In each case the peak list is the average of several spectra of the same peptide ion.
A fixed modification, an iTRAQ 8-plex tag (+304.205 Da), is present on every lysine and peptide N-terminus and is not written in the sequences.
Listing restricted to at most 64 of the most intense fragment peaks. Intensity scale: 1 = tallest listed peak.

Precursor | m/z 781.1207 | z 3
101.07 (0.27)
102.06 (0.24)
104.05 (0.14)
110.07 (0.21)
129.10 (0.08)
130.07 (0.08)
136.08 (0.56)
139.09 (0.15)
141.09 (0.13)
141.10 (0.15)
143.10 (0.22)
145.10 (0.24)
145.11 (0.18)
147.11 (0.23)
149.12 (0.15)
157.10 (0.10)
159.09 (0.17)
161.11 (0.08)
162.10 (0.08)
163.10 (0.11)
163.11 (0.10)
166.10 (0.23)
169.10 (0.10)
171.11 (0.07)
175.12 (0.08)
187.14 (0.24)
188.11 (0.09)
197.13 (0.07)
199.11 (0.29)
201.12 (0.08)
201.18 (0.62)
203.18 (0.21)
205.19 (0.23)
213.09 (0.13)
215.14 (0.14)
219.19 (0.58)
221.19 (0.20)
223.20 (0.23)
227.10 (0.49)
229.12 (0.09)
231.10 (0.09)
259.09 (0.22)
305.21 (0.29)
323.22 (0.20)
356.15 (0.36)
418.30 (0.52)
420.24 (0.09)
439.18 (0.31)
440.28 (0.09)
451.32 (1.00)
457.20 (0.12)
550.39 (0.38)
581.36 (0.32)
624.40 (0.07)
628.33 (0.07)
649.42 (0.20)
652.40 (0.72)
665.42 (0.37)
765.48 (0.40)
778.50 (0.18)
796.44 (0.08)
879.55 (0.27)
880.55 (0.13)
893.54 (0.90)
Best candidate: LYAIQPEETLTLDVK
Posterior probability: 99%
Modified residues: only the fixed ones | Calculated mass: 2340.3402 Da | Intensity explained: 47% | Bonds covered: 10 of 14 | Taxon: Escherichia coli | Stretches of unproven order: P6-L10
Interpreted peaks:
ion	m/z
y1	451.32
y2	550.39
y3	665.42
y4	778.50
y5	879.55
y5++	440.28
b1	418.30
b2	581.36
b3	652.40
b4	765.48
b5	893.54
a3	624.40
internal-PEE	356.15
internal-PEET	457.20
imm Q	101.07
imm E	102.06
imm Y	136.08
intact tag	305.21
y5 isotope	880.55

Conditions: Origin (species): Escherichia coli. The fragmentation method was HCD.